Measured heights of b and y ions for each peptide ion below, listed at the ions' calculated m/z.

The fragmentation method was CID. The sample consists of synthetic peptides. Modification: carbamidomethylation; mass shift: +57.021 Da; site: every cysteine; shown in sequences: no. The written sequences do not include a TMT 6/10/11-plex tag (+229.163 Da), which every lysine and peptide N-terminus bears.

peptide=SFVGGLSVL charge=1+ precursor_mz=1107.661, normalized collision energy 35
317.20 (2.4) = b1,
464.27 (19.5) = b2,
563.34 (35.4) = b3,
620.36 (19.5) = b4,
677.38 (41.5) = b5,
790.47 (84.1) = b6,
791.47 (3.7) = y8,
877.50 (100.0) = b7,
976.57 (93.9) = b8

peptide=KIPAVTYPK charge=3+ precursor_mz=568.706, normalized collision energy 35
237.17 (7.0) = y2(2+),
294.22 (18.0) = b1(2+),
318.70 (2.0) = y3(2+),
350.76 (35.0) = b2(2+),
376.28 (12.0) = y1,
399.29 (4.0) = b3(2+),
434.80 (52.0) = b4(2+),
473.33 (100.0) = y2,
484.34 (34.0) = b5(2+),
502.80 (2.0) = y7(2+),
534.86 (51.0) = b6(2+),
559.34 (2.0) = y8(2+),
587.43 (6.0) = b1,
616.39 (35.0) = b7(2+),
636.39 (17.0) = y3,
700.51 (11.0) = b2,
737.44 (31.0) = y4,
836.51 (9.0) = y5,
868.60 (3.0) = b4,
907.55 (2.0) = y6,
967.67 (4.0) = b5,
1004.60 (17.0) = y7,
1068.72 (4.0) = b6,
1231.78 (4.0) = b7

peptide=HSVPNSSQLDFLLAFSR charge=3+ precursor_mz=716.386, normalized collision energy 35
262.15 (14.0) = y2,
277.17 (4.0) = b3(2+),
367.23 (6.0) = b1,
382.72 (7.0) = b5(2+),
409.22 (33.0) = y3,
427.25 (4.0) = y7(2+),
454.26 (3.0) = b2,
469.75 (3.0) = b7(2+),
480.26 (72.0) = y4,
484.76 (1.0) = y8(2+),
533.78 (23.0) = b8(2+),
541.31 (4.0) = y9(2+),
553.33 (42.0) = b3,
590.32 (64.0) = b9(2+),
593.34 (40.0) = y5,
605.33 (16.0) = y10(2+),
647.83 (35.0) = b10(2+),
648.85 (56.0) = y11(2+),
650.38 (32.0) = b4,
692.37 (15.0) = y12(2+),
706.42 (10.0) = y6,
721.37 (27.0) = b11(2+),
749.39 (9.0) = y13(2+),
764.43 (34.0) = b5,
777.91 (82.0) = b12(2+),
797.91 (69.0) = y14(2+),
834.45 (100.0) = b13(2+),
847.45 (5.0) = y15(2+),
851.46 (5.0) = b6,
853.49 (17.0) = y7,
869.97 (80.0) = b14(2+),
938.49 (6.0) = b7,
943.50 (34.0) = b15(2+),
968.52 (67.0) = y8,
987.02 (32.0) = b16(2+),
1081.60 (20.0) = y9,
1209.66 (3.0) = y10,
1296.69 (2.0) = y11,
1383.73 (4.0) = y12

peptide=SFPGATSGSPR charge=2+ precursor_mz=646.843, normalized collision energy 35
272.17 (5.0) = y2,
317.20 (30.0) = b1,
359.20 (2.0) = y3,
415.21 (3.0) = y9(2+),
416.23 (4.0) = y4,
464.27 (44.0) = b2,
488.75 (2.0) = y10(2+),
503.26 (4.0) = y5,
561.32 (1.0) = b3,
604.30 (6.0) = y6,
618.34 (7.0) = b4,
675.34 (4.0) = y7,
689.38 (12.0) = b5,
732.36 (9.0) = y8,
790.43 (7.0) = b6,
829.42 (100.0) = y9,
877.46 (8.0) = b7,
934.48 (8.0) = b8,
976.48 (28.0) = y10,
1021.52 (30.0) = b9,
1118.57 (5.0) = b10

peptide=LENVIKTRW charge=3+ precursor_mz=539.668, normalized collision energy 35
205.10 (10.0) = y1,
343.25 (20.0) = b1,
462.25 (50.0) = y3,
466.80 (30.0) = y5(2+),
472.30 (70.0) = b2,
516.33 (10.0) = y6(2+),
573.35 (40.0) = y7(2+),
578.38 (80.0) = b6(2+),
586.34 (40.0) = b3,
628.90 (50.0) = b7(2+),
637.87 (100.0) = y8(2+),
685.41 (50.0) = b4,
706.95 (10.0) = b8(2+)